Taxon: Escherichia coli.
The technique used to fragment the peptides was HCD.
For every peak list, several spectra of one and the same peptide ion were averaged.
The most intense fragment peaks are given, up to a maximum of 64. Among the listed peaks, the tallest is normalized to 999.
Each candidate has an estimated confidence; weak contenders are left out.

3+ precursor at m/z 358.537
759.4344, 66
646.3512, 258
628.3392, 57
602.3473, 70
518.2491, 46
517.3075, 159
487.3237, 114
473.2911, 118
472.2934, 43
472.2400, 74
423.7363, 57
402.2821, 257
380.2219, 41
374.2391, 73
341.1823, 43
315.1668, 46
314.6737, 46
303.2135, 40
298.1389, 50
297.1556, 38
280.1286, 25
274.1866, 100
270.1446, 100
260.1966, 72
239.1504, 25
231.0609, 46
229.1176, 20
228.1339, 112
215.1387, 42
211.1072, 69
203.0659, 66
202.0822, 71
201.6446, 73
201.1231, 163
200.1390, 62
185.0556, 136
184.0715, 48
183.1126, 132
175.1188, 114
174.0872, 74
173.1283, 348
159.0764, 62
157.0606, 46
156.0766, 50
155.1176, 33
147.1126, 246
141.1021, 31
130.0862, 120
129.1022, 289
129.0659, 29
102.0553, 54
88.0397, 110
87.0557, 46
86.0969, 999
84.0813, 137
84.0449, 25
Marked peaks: y1+ (147.1126), y2+ (303.2135), y3+ (402.2821), y3++ (201.6446), y4+ (517.3075), y5+ (646.3512), y6+ (759.4344), y6++ (380.2219), y7++ (423.7363), b2+ (228.1339), b3+ (315.1668), y1-H2O+ (129.1022), y1-NH3+ (130.0862), y5-H2O+ (628.3392), y5-H2O++ (314.6737), y8-NH3++ (472.2400), b2-NH3+ (211.1072), b3-H2O+ (297.1556), b3-NH3+ (298.1389), a2+ (200.1390), int(SL-CO) (173.1283), int(NS-CO) (174.0872), int(SL-H2O) (183.1126), int(NS-H2O) (184.0715), int(SL) (201.1231), int(NS) (202.0822), imm E-H2O (84.0449), imm K-NH3 (84.0813), imm L/I (86.0969), imm N (87.0557), imm D (88.0397), imm E (102.0553)
Sequence: LNSLEDVRK, 0.99
Mods: none; Molecular formula: C45H80N14O16; Monoisotopic mass: 1072.5877 Da; Intensity explained: 74%; Bond coverage: 7 of 8; Organism: Escherichia coli; Order taken from the database: L1-N2